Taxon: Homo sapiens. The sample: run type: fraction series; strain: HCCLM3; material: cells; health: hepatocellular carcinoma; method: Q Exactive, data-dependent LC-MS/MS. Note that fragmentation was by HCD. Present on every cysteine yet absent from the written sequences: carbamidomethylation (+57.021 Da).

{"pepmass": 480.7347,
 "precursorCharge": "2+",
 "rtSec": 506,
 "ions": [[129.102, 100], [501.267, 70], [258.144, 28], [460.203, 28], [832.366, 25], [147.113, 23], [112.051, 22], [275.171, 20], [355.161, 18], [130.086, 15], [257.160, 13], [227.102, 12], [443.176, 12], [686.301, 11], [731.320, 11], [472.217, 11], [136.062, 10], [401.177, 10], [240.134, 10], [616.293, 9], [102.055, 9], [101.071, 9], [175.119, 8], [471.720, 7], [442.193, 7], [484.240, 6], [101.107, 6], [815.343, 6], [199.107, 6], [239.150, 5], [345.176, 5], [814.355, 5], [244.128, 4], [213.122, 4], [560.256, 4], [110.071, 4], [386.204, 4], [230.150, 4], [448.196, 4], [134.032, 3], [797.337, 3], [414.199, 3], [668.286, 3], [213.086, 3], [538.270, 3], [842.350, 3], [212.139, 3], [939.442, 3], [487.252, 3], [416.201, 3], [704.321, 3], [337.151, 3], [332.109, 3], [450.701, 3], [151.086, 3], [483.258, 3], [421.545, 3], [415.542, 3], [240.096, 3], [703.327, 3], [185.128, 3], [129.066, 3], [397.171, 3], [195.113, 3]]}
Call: KTDDPEQK
Confidence: near certain
Modified residues: none
Elemental formula: C39H65N11O17
Precursor error: -1.2 ppm
From protein: Aspartyl/asparaginyl beta-hydroxylase (ASPH, Q12797)
Position in protein: 316-323
Measured neutral mass: 959.455 Da
Residues whose order the peaks leave open: P5-E6
Annotated peaks: 147.113 [y1 +K] | 275.171 [y2 +Q] | 501.267 [y4 +PE] | 616.293 [y5 +D] | 731.320 [y6 +D] | 832.366 [y7 +T] | 230.150 [b2 +KT] | 345.176 [b3 +D] | 460.203 [b4 +D] | 686.301 [b6 +PE] | 814.355 [b7 +Q] | 129.102 [y1-18] | 130.086 [y1-17] | 257.160 [y2-18] | 258.144 [y2-17] | 386.204 [y3-18] | 483.258 [y4-18] | 484.240 [y4-17] | 815.343 [y7-17] | 212.139 [b2-18] | 213.122 [b2-17] | 442.193 [b4-18] | 443.176 [b4-17] | 668.286 [b6-18] | 797.337 [b7-17] | 101.107 [a1] | 472.217 [p-17^2] | 199.107 [int PE-28] | 213.086 [int DP] | 227.102 [int PE] | 332.109 [int TDD] | 337.151 [int PEQ-18] | 355.161 [int PEQ] | 101.071 [imm Q] | 102.055 [imm E]